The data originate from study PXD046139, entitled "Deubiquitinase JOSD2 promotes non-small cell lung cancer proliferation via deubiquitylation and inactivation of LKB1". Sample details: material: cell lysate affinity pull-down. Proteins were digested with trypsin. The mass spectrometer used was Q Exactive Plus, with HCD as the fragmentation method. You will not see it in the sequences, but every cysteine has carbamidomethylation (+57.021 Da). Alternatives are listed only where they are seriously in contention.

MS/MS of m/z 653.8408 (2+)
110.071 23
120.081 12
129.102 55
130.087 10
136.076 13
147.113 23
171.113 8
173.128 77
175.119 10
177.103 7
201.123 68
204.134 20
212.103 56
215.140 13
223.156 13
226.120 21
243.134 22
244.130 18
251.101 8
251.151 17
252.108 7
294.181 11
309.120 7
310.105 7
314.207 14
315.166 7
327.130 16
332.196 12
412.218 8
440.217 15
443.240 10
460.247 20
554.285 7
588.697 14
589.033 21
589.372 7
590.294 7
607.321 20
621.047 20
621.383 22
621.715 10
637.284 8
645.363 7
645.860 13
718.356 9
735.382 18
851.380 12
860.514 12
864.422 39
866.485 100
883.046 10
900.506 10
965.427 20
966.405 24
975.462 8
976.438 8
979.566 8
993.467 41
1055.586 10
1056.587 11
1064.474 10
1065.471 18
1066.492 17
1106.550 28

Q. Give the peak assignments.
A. 147.113 = y1 +K | 204.134 = y2 +G | 332.196 = y3 +Q | 460.247 = y4 +Q | 607.321 = y5 +F | 735.382 = y6 +Q | 864.422 = y7 +E | 993.467 = y8 +E | 1106.550 = y9 +L | 201.123 = b2 +SL | 314.207 = b3 +L | 129.102 = y1-H2O | 130.087 = y1-NH3 | 315.166 = y3-NH3 | 590.294 = y5-NH3 | 718.356 = y6-NH3 | 976.438 = y8-NH3 | 554.285 = b5-H2O | 173.128 = a2 | 120.081 = immonium F

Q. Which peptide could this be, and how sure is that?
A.
  SLLEEQFQQGK [90%]

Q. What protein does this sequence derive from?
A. Small ribosomal subunit protein eS8 (RPS8, P62241), residues 160 to 170.

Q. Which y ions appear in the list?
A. y1, y2, y3, y4, y5, y6, y7, y8 and y9.

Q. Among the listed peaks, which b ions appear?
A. b2 and b3.

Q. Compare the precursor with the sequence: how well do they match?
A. The m/z should be 653.8355 in theory, so the error is +8.1 ppm.